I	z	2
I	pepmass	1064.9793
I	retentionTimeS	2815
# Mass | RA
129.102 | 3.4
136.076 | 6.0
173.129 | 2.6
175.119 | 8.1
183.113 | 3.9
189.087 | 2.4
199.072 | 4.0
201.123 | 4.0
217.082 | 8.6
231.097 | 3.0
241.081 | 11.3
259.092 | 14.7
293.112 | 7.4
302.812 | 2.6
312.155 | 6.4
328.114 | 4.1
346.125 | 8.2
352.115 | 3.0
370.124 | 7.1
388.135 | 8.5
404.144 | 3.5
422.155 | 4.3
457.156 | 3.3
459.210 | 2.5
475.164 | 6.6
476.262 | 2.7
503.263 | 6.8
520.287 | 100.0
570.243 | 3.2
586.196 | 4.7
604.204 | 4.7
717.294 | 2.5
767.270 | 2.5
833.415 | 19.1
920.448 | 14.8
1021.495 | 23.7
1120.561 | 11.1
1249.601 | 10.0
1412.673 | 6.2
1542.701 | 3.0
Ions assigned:
  175.12 y1 +R
  520.29 y4 +PTF
  833.42 y7 +PTD
  920.45 y8 +S
  1021.50 y9 +T
  1120.56 y10 +V
  1249.60 y11 +E
  1412.67 y12 +Y
  201.12 b2 +IS
  459.21 b4 +EE
  717.29 b6 +EE
  503.26 y4-NH3
  183.11 b2-H2O
  312.16 b3-H2O
  570.24 b5-H2O
  173.13 a2
  189.09 internal-TS
  199.07 internal-SE-H2O
  217.08 internal-SE
  231.10 internal-EE-CO
  241.08 internal-EE-H2O
  259.09 internal-EE
  293.11 internal-EY
  328.11 internal-SEE-H2O
  346.13 internal-SEE
  370.12 internal-EEE-H2O
  388.14 internal-EEE
  404.14 internal-EEY-H2O
  422.16 internal-EEY
  475.16 internal-SEEE
  136.08 Y immonium
Suggested sequence: ISEEEEYEVTSPTDPTFR (firm)
Intensity explained: 92%
Backbone bonds with an ion: 10 of 17
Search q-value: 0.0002
Measured neutral mass: 2127.944 Da

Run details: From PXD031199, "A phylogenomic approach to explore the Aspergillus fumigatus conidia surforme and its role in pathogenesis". The sample: material: conidial surface peptides (trypsin shaving); medium: potato dextrose agar. Proteins were subjected to digestion with trypsin. Run on Q Exactive HF.